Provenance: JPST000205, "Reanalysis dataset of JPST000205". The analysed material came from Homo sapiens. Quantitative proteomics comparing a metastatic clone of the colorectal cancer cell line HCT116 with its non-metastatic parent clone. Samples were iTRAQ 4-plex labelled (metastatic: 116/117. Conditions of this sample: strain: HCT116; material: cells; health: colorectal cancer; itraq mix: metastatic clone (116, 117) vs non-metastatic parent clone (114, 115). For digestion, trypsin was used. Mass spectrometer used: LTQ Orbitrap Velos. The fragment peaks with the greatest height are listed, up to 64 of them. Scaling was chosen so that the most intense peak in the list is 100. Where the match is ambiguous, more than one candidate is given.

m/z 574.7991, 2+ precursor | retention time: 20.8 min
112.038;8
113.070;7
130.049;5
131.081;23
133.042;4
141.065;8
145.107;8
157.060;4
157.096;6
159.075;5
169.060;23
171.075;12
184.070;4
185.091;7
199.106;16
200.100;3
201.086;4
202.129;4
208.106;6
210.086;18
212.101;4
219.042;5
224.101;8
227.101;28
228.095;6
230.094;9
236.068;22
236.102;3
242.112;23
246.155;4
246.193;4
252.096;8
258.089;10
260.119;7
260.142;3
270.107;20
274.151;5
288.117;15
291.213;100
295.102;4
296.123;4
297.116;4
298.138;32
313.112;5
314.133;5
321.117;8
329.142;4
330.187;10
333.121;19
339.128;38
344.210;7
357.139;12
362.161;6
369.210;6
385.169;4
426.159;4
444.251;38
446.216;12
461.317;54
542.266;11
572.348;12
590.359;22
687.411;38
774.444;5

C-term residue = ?
Lysine [K].

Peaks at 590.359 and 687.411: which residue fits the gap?
The observed gap, 97.052, agrees with the residue mass of proline (P), 97.053.

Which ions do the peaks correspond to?
291.213 y(1); 461.317 y(3); 590.359 y(4); 687.411 y(5); 344.210 y(5) 2+; 774.444 y(6); 130.049 b(1); 288.117 b(3); 572.348 y(4)-H2O; 169.060 b(2)-H2O; 270.107 b(3)-H2O; 357.139 b(4)-H2O; 159.075 a(2); 296.123 int(SPE-H2O); 298.138 int(PEA); 314.133 int(SPE); 385.169 int(SPEA); 145.107 whole tag

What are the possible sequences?
[Acetyl]-SGTSSPEAVK[iTRAQ4plex] (prob. 0.99)

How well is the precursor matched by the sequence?
Theory gives m/z 574.7994; the error is then -0.5 ppm.

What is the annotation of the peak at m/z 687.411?
m/z 687.411 is y(5): the last 5 residues (PEAVK), charge 1+.

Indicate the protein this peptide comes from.
Protein MON2 homolog (MON2, Q7Z3U7), residues 2 to 11.